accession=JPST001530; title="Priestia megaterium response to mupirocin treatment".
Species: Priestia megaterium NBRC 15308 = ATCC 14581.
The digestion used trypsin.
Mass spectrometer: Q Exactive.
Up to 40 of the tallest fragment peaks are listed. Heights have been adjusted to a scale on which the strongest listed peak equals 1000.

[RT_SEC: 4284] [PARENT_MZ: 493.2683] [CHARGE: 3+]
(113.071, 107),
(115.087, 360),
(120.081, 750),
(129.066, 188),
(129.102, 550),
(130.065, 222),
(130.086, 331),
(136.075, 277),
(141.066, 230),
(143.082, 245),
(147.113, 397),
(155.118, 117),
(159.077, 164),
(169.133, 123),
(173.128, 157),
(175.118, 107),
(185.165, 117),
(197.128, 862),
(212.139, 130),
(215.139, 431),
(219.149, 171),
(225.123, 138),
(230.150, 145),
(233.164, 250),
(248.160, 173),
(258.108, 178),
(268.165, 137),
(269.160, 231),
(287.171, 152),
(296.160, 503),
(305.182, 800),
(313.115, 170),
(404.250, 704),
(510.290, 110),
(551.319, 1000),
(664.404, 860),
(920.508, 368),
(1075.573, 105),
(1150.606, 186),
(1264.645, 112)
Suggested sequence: ELAADGGTVLFVGTK
Match probability: 90%
Molecular formula: C66H108N16O22 | Theoretical neutral mass: 1476.7824 Da | Backbone bonds with an ion: 6 of 14 | Organism: Priestia megaterium | Neutral mass: 1476.783 Da | Order not shown by the fragments: E1-V9
Ions assigned: 115.087: internal AA-28; 120.081: Imm-F; 129.102: y1-18; 130.086: y1-17; 141.066: internal GT-18; 143.082: internal AA; 147.113: y1; 159.077: internal GT; 215.139: a2; 225.123: b2-18; 230.150: y2-18; 248.160: y2; 258.108: internal AAD; 287.171: y3-18; 296.160: b3-18; 305.182: y3; 404.250: y4; 551.319: y5; 664.404: y6; 1075.573: y11-18